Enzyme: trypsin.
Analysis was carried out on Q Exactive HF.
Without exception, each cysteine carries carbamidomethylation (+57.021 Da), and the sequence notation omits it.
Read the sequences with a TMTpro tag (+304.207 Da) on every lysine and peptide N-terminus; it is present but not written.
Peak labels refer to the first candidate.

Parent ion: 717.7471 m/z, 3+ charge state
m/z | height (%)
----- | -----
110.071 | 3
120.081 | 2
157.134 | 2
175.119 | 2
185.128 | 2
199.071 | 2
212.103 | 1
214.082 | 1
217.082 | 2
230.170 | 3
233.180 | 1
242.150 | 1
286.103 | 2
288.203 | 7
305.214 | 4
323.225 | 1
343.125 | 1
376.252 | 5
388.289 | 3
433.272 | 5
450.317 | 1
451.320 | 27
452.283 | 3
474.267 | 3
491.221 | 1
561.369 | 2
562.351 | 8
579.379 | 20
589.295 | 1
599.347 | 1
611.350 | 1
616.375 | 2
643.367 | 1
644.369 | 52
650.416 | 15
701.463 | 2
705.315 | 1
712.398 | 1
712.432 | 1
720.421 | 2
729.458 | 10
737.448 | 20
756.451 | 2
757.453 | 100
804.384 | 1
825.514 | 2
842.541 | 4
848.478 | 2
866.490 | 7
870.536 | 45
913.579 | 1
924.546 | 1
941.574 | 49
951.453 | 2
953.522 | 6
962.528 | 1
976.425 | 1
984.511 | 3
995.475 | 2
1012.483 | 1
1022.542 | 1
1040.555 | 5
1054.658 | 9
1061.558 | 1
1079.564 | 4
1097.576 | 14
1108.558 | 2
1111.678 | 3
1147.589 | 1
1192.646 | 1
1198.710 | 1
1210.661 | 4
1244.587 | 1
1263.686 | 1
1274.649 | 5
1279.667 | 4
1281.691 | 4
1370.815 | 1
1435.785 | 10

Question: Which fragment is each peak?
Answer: 451.32 (y1); 579.38 (y2); 650.42 (y3); 737.45 (y4); 866.49 (y5); 953.52 (y6); 1040.56 (y7); 1097.58 (y8); 1210.66 (y9); 1281.69 (y10); 376.25 (b1); 433.27 (b2); 644.37 (b4); 757.45 (b5); 870.54 (b6); 941.57 (b7); 1054.66 (b8); 1111.68 (b9); 1198.71 (b10); 561.37 (y2-H2O); 562.35 (y2-NH3); 720.42 (y4-NH3); 848.48 (y5-H2O); 1022.54 (y7-H2O); 1079.56 (y8-H2O); 1192.65 (y9-H2O); 1263.69 (y10-H2O); 924.55 (b7-NH3); 616.38 (a4); 729.46 (a5); 842.54 (a6); 913.58 (a7); 157.13 (int IA-CO); 185.13 (int IA); 199.07 (int SE-H2O); 212.10 (int PN); 217.08 (int SE); 242.15 (int AIG); 305.21 (whole tag)

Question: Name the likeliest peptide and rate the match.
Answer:
1. AGPNLIAIGSSESAQK | 99%